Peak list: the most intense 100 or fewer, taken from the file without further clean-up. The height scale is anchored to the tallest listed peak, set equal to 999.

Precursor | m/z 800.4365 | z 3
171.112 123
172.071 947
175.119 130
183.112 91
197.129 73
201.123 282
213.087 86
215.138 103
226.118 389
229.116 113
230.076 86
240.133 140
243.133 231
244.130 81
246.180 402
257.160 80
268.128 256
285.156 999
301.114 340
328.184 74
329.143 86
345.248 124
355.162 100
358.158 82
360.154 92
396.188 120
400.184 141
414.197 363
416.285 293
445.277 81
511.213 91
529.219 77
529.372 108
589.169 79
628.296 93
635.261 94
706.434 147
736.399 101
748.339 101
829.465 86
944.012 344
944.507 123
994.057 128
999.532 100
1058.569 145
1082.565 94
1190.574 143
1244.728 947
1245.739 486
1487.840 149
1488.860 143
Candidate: NGLEVNDAVDKPQEFTIIAVVK
Match confidence: strong, 90%
Calculated mass: 2398.2744 Da | Share of listed intensity explained: 77% | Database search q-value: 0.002 | Termini: one end was not made by the enzyme
Ion assignments:
y2	246.18
y3	345.25
y4	416.29
y5	529.37
y11	1244.73
y13	1487.84
y17^2	944.01
b2	172.07
b3	285.16
b4	414.20
b3-NH3	268.13
b4-H2O	396.19
a3	257.16
int GL	171.11
int TI-H2O	197.13
int EV-CO	201.12
int TI	215.14
int PQ	226.12
int EV	229.12
int ND	230.08
int LE	243.13
int DK	244.13
int NDA	301.11
int VND	329.14
int PQE	355.16
int VNDA	400.18
y17^2 isotope	944.51
y11 isotope	1245.74

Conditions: Digestion protease: trypsin. Instrument | Q Exactive Plus.